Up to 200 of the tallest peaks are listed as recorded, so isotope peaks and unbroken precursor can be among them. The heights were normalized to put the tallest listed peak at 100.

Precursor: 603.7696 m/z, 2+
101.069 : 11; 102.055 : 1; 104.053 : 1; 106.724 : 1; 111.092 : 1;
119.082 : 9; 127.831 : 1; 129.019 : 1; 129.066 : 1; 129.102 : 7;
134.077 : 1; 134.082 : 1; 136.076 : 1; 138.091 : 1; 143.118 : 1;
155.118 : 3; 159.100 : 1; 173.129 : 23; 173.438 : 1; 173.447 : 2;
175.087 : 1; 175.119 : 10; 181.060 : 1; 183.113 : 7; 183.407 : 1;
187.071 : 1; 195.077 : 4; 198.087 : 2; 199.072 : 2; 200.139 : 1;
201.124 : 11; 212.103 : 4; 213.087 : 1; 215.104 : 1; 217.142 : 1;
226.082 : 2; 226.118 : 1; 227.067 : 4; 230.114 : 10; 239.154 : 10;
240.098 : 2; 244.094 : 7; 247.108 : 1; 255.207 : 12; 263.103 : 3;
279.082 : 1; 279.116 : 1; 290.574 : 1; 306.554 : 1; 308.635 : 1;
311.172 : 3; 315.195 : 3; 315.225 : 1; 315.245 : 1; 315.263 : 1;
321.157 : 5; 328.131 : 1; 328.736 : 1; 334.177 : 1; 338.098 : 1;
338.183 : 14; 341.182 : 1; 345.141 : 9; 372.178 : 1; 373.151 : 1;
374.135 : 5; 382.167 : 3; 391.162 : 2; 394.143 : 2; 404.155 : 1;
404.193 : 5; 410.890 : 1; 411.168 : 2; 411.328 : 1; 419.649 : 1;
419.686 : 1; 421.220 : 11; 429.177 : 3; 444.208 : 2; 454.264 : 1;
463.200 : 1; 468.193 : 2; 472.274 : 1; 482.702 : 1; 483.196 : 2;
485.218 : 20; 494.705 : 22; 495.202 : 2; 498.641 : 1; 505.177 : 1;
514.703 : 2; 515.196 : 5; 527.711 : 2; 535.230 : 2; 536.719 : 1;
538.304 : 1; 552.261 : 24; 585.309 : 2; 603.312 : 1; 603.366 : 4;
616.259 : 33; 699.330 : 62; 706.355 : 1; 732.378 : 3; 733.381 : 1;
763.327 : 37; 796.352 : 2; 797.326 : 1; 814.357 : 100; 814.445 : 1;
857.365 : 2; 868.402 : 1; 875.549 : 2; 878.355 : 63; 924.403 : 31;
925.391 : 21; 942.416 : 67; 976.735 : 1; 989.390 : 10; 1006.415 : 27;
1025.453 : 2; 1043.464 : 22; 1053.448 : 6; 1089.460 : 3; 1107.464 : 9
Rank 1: VTQDFMM(+15.99)YR (confidence 0.99)
Molecular formula: C52H79N13O16S2
Calculated monoisotopic mass: 1205.5209 Da
Error: +3.1 ppm
Explained intensity: 71%
Backbone bonds with an ion: 8 of 8
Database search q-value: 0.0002
Protein: Pro-cathepsin H (CTSH, P09668)
Species: Homo sapiens
Order taken from the database: none
Peaks accounted for:
* 175.12 = y1
* 338.18 = y2
* 485.22 = y3
* 616.26 = y4
* 308.64 = y4^2
* 763.33 = y5
* 382.17 = y5^2
* 878.36 = y6
* 1006.42 = y7
* 1107.46 = y8
* 201.12 = b2
* 444.21 = b4
* 321.16 = y2-NH3
* 421.22 = y3-CH4SO
* 468.19 = y3-NH3
* 552.26 = y4-CH4SO
* 699.33 = y5-CH4SO
* 814.36 = y6-CH4SO
* 942.42 = y7-CH4SO
* 989.39 = y7-NH3
* 494.71 = y7-H2O^2
* 1043.46 = y8-CH4SO
* 1089.46 = y8-H2O
* 183.11 = b2-H2O
* 311.17 = b3-H2O
* 173.13 = a2
* 345.14 = int(TQD)
* 391.16 = int(QDF)
* 394.14 = int(DFM)
* 104.05 = immonium M
* 136.08 = immonium Y

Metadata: organism=Homo sapiens. There was no protease digestion in this experiment. The spectra were recorded on Orbitrap Fusion.